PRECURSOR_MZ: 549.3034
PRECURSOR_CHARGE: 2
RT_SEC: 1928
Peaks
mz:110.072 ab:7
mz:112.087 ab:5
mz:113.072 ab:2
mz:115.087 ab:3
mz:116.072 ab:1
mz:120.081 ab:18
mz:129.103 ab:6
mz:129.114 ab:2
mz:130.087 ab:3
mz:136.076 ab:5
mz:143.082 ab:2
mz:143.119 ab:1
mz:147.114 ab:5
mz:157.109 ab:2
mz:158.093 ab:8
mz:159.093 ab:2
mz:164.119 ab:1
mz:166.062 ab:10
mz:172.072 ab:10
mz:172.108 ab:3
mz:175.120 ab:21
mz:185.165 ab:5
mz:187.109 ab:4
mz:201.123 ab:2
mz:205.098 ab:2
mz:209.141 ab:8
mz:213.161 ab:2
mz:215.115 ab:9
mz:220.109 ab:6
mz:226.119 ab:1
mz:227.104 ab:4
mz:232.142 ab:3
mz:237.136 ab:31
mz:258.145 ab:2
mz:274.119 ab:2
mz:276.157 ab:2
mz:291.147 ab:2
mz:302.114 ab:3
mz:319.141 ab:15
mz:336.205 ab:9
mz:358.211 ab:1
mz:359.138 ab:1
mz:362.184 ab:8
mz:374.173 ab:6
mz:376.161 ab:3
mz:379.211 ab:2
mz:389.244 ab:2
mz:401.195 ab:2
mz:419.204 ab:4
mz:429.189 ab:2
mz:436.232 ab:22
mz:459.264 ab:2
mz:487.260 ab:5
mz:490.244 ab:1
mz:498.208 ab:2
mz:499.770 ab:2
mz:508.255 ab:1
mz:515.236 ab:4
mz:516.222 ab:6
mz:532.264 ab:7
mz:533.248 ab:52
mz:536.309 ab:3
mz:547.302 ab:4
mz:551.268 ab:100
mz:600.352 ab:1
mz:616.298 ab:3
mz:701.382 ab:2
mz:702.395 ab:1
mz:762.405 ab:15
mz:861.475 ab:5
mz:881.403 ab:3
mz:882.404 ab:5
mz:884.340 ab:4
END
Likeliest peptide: VHVPEFLEK
Match confidence: very strong, 99%
Close rivals: none found
Calculated mass: 1096.5917 Da; Mass error: +0.5 ppm; Share of listed intensity explained: 26%; Backbone bonds with an ion: 7 of 8; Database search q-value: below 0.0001; Neutral mass: 1096.592 Da
Peak assignments: 110.072: imm(H); 120.081: imm(F); 129.103: y1-H2O; 130.087: y1-NH3; 147.114: y1; 209.141: a2; 237.136: b2; 258.145: y2-H2O; 276.157: y2; 336.205: b3; 374.173: int(PEF); 389.244: y3; 487.260: int(PEFL); 499.770: y8^2+; 536.309: y4; 616.298: int(PEFLE); 762.405: y6; 861.475: y7

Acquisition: The proteins had been digested by trypsin. Fragmentation: HCD.